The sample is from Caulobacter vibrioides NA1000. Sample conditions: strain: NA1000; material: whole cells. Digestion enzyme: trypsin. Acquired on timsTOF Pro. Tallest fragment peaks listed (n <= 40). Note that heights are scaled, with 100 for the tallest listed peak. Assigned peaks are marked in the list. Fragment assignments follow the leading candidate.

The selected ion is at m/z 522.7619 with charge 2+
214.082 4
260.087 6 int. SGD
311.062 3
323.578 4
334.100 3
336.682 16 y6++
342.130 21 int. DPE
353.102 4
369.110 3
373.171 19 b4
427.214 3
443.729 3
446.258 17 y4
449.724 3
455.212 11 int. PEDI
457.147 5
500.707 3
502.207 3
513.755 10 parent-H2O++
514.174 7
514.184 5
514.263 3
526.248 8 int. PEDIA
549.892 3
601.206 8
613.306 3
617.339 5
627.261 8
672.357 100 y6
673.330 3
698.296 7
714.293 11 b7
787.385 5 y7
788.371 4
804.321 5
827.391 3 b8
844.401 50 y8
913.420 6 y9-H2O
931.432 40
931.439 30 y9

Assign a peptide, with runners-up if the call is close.
LSGDPEDIAK
Estimated confidence: high

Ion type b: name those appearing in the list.
b4, b7 and b8.

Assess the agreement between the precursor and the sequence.
The m/z calculates to 522.7640, so the error is -4.1 ppm.